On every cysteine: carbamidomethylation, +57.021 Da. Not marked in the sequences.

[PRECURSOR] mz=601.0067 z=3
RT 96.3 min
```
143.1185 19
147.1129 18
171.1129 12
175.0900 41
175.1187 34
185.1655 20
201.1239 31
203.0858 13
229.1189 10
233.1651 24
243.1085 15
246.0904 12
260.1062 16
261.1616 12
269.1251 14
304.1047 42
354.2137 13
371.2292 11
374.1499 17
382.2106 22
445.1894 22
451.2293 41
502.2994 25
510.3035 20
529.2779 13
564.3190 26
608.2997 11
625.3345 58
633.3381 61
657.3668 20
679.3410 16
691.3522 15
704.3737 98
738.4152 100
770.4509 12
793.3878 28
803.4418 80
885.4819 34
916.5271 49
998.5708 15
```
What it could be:
1. DLKPGNIFLVAMNQIK (prob. 99%)
PTMs: none
Calculated mass: 1799.9968 Da
Error: +0.8 ppm
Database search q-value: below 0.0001
Explained peaks:
147.1129 y(1)
502.2994 y(4)
633.3381 y(5)
704.3737 y(6)
803.4418 y(7)
916.5271 y(8)
229.1189 b(2)
625.3345 b(6)
738.4152 b(7)
885.4819 b(8)
998.5708 b(9)
371.2292 y(3)-NH3
608.2997 b(6)-NH3
201.1239 a(2)
143.1185 internal VA-CO
171.1129 internal VA
175.0900 internal AM-CO
203.0858 internal AM
233.1651 internal IF-CO
243.1085 internal NQ
246.0904 internal MN
261.1616 internal IF
269.1251 internal PGN
374.1499 internal MNQ
382.2106 internal PGNI
445.1894 internal AMNQ
529.2779 internal PGNIF

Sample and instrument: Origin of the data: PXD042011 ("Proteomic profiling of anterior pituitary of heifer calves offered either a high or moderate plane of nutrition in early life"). The material is from Bos taurus. Experimental condition: material: anterior pituitary; time: 21 weeks of age. Digestion: trypsin. Fragmentation: HCD; instrument: Q Exactive HF.